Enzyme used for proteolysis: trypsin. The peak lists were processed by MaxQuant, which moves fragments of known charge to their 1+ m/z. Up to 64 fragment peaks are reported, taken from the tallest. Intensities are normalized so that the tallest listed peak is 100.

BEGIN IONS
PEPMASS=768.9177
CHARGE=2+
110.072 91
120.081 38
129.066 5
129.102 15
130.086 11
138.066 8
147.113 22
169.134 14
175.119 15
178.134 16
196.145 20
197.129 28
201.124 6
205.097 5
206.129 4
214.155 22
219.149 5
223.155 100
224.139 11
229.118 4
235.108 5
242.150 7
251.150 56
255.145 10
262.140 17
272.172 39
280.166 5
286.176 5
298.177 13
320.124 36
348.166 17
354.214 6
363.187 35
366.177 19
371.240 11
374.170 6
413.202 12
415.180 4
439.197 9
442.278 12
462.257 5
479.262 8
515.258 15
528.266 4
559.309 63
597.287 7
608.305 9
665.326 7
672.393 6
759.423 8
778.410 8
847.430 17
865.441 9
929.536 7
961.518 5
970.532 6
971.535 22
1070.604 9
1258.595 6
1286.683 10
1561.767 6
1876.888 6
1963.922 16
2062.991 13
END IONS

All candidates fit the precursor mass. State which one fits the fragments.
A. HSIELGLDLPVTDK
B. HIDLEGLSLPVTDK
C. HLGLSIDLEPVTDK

HIDLEGLSLPVTDK, candidate B.

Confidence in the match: almost certain, 99%
Annotated peaks: 223.155: a2; 110.072: immonium H; 559.309: y5; 251.150: b2; 363.187: y3; 197.129: int PV; 147.113: y1; 366.177: b3; 847.430: b8-H2O; 262.140: y2; 348.166: b3-H2O; 129.102: y1-H2O; 169.134: int PV-CO; 298.177: int SLP; 413.202: int PVTD; 130.086: y1-NH3; 1286.683: y12; 608.305: b5; 865.441: b8; 778.410: b7; 479.262: b4; 759.423: y7; 665.326: b6; 929.536: y9; 672.393: y6; 201.124: int LS; 280.166: int SLP-H2O; 462.257: y4; 415.180: int DLEG; 229.118: int ID